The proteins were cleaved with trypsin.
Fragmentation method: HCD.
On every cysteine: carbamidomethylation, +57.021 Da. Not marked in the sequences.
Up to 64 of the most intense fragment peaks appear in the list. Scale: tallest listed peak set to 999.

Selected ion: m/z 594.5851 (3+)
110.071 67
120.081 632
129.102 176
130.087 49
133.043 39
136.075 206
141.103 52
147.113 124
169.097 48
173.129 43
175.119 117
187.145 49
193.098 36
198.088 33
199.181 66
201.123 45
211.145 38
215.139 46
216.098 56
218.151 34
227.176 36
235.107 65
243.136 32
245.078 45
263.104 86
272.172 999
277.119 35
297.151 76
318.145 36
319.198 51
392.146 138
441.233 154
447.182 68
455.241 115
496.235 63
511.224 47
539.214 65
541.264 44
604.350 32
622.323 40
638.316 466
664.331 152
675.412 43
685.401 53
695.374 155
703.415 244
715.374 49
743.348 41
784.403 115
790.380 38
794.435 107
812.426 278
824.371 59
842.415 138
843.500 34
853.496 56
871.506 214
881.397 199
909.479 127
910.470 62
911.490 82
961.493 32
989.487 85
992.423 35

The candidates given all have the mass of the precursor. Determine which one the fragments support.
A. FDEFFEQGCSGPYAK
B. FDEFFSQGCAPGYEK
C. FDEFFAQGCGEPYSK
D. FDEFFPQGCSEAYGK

Select B (FDEFFSQGCAPGYEK). Matched b and y ions per candidate: 6 for A, 9 for B, 4 for C and 4 for D.

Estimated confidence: 99%
Fragment ions: {"120.081": "immonium F", "129.102": "y1-H2O", "130.087": "y1-NH3", "133.043": "immonium C(cam)", "136.075": "immonium Y", "147.113": "y1", "235.107": "a2", "263.104": "b2", "297.151": "y5++", "318.145": "int. PGY", "392.146": "b3", "496.235": "y4", "511.224": "a4", "539.214": "b4", "664.331": "y6", "824.371": "y7", "881.397": "y8", "992.423": "y9-NH3"}
Likely co-fragmented peptide: KIQFSVPAPPSQLDPR, charge 3, m/z 594.00; its peaks: y1 175.119, y2 272.172, b5 604.350, b6 703.415, y6 715.374, y7 812.426, b8 871.506, y8 909.479